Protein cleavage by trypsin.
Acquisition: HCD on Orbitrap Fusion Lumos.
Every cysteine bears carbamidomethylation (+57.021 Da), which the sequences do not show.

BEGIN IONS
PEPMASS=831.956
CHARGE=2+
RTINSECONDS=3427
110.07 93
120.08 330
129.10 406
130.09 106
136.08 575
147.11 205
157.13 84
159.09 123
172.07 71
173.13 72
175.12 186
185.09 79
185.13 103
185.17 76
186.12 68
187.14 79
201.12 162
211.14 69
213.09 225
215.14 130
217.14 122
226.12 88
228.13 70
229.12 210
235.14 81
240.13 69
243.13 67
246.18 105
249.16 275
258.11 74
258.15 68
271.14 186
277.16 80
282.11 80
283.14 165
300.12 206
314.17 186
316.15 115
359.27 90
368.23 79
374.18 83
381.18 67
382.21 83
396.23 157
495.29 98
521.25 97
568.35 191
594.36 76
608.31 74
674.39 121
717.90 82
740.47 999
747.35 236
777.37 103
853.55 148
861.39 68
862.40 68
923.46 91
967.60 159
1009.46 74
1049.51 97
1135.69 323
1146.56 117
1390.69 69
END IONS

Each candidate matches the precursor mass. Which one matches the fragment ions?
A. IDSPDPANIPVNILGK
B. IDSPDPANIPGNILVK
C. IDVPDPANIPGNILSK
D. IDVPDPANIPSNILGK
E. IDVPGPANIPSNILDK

B, which is IDSPDPANIPGNILVK.

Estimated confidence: 99%
Peak identities:
* 740.47 = y7
* 129.10 = y1-H2O
* 1135.69 = y11
* 229.12 = b2
* 300.12 = int DSP
* 147.11 = y1
* 568.35 = y11++
* 283.14 = int PAN
* 201.12 = a2
* 967.60 = y9
* 396.23 = int PANI
* 853.55 = y8
* 674.39 = y13++
* 316.15 = b3
* 130.09 = y1-NH3
* 246.18 = y2
* 495.29 = int PGNIL
* 923.46 = b9
* 359.27 = y3
* 382.21 = int NIPG
* 717.90 = y14++
* 282.11 = int DSP-H2O
* 594.36 = int PGNILV
* 608.31 = int PDPANI
* 381.18 = int PDPA